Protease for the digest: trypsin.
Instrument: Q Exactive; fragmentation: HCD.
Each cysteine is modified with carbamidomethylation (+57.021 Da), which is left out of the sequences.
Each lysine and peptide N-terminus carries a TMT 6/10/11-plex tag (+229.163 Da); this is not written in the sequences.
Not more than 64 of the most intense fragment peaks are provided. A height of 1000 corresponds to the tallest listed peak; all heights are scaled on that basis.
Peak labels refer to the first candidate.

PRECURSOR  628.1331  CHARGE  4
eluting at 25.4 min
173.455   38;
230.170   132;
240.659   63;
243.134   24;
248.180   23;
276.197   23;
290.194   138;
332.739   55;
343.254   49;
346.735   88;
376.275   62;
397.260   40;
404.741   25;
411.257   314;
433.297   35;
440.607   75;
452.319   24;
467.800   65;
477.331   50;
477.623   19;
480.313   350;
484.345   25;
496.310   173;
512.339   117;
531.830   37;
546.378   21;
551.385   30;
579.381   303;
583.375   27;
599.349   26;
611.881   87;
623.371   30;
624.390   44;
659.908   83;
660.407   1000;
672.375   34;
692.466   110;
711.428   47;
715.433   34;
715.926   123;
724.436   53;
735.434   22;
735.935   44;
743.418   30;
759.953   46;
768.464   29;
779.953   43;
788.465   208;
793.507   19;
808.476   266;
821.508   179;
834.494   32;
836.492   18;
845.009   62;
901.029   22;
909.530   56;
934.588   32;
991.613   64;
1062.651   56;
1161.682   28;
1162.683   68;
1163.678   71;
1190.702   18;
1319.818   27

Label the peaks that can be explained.
376.275 → y1
624.390 → y3
711.428 → y4
808.476 → y5
404.741 → y5++
583.375 → y6++
611.881 → y7++
1319.818 → y8
660.407 → y8++
440.607 → y8+++
724.436 → y9++
759.953 → y10++
788.465 → y11++
845.009 → y12++
909.530 → y13++
343.254 → b1
480.313 → b2
240.659 → b2++
579.381 → b3
290.194 → b3++
692.466 → b4
346.735 → b4++
821.508 → b5
411.257 → b5++
934.588 → b6
467.800 → b6++
991.613 → b7
496.310 → b7++
1062.651 → b8
531.830 → b8++
1190.702 → b9
715.433 → y9-H2O++
715.926 → y9-NH3++
779.953 → y11-NH3++
836.492 → y12-NH3++
452.319 → a2
551.385 → a3
793.507 → a5
243.134 → int IE
512.339 → int PGK
230.170 → whole tag

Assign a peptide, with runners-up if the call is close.
LHVIELGAQPGKPSFTK
Certainty: secure, 99%

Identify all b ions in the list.
b1, b2, b3, b4, b5, b6, b7, b8 and b9.

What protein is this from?
Clathrin heavy chain 1 (CHC1, Q0WNJ6), residues 242 to 258; number of other genes with the same peptide: 3.

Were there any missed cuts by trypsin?
It has none.

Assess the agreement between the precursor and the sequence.
Calculated m/z 628.1332 implies an error of -0.1 ppm.